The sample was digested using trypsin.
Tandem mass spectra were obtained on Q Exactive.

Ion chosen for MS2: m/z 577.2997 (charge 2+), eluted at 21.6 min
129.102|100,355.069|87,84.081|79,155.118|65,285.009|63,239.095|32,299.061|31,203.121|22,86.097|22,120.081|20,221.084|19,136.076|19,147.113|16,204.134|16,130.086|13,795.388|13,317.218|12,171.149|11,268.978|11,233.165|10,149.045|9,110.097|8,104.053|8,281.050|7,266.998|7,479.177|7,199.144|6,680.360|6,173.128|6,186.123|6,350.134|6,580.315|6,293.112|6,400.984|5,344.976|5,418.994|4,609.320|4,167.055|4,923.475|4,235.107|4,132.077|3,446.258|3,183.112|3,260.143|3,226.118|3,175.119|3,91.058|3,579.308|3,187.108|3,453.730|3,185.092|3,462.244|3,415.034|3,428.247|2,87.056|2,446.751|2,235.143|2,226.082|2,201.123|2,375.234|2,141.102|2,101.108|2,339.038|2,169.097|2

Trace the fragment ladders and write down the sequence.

Given a precursor m/z of 577.2997 and a charge of 2+, the neutral mass equals 1152.585 Da.

The y-ion series, read from the C-terminus, with a start of 19.018 (water plus a proton):
y1 147.113: +128.095 = K
y2 204.134: +57.021 = G
y3 317.218: +113.084 = L/I
y4 446.258: +129.040 = E
y5 609.320: +163.062 = Y
y6 680.360: +71.040 = A
y7 795.388: +115.028 = D
y8 923.475: +128.087 = K
What is left from the last y ion to MH+: 230.12 = perhaps M + V (order unknown)

Partial sequence: [230.12]KDAYELGK. L stands for leucine or isoleucine, which have the same mass.

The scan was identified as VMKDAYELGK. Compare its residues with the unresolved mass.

230.12 = VM (calculated 230.109)
Its calculated mass is 1152.585 Da, and the precursor gives 1152.585.

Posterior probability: 99%
Explained peaks: 147.113 y1, 204.134 y2, 317.218 y3, 446.258 y4, 609.320 y5, 680.360 y6, 795.388 y7, 923.475 y8, 462.244 y8++, 129.102 y1-H2O, 130.086 y1-NH3, 186.123 y2-H2O, 187.108 y2-NH3, 428.247 y4-H2O, 453.730 y8-NH3++, 203.121 a2, 350.134 int(DAY), 479.177 int(DAYE), 84.081 Imm-K-NH3, 86.097 Imm-L/I, 101.108 Imm-K, 104.053 Imm-M, 136.076 Imm-Y